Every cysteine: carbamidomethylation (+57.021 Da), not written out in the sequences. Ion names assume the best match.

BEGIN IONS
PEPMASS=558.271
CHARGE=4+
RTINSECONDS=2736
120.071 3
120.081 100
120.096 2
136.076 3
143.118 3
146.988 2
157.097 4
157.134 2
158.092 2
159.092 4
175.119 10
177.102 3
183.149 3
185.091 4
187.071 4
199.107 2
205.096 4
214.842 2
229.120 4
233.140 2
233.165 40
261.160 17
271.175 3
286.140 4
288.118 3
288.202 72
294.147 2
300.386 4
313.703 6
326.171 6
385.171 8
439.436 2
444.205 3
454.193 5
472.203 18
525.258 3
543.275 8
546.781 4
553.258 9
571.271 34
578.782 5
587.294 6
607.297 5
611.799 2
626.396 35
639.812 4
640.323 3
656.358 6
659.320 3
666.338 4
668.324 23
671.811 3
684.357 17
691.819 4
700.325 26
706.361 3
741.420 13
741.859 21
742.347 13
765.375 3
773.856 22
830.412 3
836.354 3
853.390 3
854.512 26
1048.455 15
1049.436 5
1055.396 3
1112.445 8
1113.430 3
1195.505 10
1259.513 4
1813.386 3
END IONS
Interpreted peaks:
F immonium 120.081
a(2) 157.097
y(1)-NH3 158.092
W immonium 159.092
y(1) 175.119
internal FG-CO 177.102
b(2) 185.091
internal GE 187.071
internal PT 199.107
internal FG 205.096
internal EV 229.120
internal IF-CO 233.165
internal IF 261.160
y(2)-NH3 271.175
b(3) 286.140
internal TGE 288.118
y(2) 288.202
y(4)-H2O 2+ 294.147
internal PTGE 385.171
a(5) 444.205
b(5)-H2O 454.193
b(5) 472.203
a(6) 543.275
y(8)-CH4SO 2+ 546.781
b(6)-H2O 553.258
b(6) 571.271
y(8) 2+ 578.782
y(4)-H2O 587.294
y(10)-CH4SO 2+ 639.812
a(7) 656.358
b(7)-H2O 666.338
y(11)-CH4SO 2+ 668.324
y(10) 2+ 671.811
b(7) 684.357
y(11) 2+ 700.325
y(12)-CH4SO 2+ 741.859
y(12) 2+ 773.856
Interpretation: SPTGEVIFGGETM[+15.9949]RFW[+15.9949]DLR (70%)

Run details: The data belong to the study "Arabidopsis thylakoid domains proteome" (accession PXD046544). Species of origin: Arabidopsis thaliana. Sample conditions: strain: Col-0; genotype: wild type; material: thylakoid grana fraction. Cleaved with trypsin. MS instrument: Q Exactive | fragmentation: HCD.